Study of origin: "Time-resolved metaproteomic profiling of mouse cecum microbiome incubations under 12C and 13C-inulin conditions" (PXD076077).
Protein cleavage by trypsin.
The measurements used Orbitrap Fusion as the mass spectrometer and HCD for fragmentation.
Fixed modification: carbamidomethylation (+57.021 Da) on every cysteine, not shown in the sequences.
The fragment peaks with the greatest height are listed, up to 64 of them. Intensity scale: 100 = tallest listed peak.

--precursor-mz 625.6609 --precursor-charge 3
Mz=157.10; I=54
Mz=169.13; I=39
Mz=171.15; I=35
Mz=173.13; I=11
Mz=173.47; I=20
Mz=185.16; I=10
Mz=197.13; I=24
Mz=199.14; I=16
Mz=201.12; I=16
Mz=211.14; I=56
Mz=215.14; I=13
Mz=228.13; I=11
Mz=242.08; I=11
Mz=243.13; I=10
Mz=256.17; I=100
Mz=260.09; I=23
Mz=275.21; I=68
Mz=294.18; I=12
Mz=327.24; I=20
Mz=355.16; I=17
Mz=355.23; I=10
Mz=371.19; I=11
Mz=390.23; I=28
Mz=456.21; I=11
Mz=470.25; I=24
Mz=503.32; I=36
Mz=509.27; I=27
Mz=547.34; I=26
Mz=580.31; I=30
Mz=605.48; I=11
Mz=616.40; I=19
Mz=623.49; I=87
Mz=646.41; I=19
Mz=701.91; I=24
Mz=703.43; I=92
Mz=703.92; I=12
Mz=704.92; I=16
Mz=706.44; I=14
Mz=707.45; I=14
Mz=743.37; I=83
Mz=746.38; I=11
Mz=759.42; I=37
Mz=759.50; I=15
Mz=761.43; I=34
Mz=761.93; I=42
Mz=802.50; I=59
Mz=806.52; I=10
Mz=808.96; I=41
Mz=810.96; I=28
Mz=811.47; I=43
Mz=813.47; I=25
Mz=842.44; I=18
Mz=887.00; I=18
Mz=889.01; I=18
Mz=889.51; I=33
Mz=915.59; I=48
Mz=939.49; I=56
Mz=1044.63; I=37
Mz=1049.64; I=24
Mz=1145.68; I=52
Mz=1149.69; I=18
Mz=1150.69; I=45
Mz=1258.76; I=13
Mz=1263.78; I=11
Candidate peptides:
1. ATLNLEFFPVYAGSAFK 0.90
Calculated mass: 1873.9614 Da
Bonds covered: 6 of 16
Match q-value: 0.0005
Observed mass: 1873.961 Da
Ions assigned: 294.18 is y2, 509.27 is y5, 580.31 is y6, 743.37 is y7, 842.44 is y8, 939.49 is y9, 470.25 is y9(2+)